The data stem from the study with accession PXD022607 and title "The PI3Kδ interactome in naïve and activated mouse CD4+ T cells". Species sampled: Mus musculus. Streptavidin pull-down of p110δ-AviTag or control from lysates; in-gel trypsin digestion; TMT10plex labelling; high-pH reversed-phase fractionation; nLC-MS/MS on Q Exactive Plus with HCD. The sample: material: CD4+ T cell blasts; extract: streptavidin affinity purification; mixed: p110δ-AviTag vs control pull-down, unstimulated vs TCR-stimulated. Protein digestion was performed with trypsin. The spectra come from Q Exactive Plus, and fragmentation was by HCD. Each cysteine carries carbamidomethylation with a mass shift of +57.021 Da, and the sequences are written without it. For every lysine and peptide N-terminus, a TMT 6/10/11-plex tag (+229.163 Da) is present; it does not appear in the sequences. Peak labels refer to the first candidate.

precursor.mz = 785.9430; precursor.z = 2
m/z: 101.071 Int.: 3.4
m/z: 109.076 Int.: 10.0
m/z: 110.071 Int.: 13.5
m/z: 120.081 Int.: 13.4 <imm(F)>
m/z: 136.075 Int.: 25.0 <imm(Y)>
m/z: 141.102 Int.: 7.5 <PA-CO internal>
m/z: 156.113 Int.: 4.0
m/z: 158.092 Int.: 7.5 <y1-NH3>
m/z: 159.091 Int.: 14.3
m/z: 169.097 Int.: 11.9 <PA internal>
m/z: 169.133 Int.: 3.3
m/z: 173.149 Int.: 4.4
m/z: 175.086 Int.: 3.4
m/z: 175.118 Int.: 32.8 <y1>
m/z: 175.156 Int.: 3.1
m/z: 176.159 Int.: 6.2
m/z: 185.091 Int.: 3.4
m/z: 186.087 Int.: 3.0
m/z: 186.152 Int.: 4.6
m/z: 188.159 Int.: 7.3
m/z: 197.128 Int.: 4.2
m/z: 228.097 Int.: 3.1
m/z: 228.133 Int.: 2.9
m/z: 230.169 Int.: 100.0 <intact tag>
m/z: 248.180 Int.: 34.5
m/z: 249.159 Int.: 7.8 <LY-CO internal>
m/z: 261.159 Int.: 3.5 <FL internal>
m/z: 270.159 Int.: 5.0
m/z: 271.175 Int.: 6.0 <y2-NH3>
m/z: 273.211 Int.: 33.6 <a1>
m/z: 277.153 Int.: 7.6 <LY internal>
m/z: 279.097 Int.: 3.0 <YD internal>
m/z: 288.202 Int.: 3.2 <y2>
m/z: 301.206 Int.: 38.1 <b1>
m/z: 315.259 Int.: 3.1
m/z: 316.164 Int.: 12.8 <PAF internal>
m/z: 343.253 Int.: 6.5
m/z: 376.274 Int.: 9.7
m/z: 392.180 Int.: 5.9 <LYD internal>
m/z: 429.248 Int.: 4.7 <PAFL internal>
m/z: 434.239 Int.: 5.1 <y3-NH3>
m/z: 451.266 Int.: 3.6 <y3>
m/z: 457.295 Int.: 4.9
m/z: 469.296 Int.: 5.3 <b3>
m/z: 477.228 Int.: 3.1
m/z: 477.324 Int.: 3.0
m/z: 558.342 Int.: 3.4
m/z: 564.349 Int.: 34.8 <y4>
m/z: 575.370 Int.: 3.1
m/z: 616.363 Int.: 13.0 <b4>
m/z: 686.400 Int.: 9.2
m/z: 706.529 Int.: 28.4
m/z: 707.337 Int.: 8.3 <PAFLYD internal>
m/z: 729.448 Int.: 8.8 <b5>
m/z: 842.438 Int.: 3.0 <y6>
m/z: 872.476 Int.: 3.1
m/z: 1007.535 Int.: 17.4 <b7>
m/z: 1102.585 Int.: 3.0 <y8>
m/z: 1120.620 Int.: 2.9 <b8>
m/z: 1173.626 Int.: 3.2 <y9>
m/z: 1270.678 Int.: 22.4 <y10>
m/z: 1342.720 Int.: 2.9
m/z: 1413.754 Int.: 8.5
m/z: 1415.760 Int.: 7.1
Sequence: APAFLYDIYLR
Confidence in the match: almost certain, 99%
Lower-ranked matches: none
Formula: C74[13C]4H116N15[15N]O18; Monoisotopic mass: 1569.8758 Da; Mass error: -2.8 ppm; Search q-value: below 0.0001; Precursor neutral mass: 1569.871 Da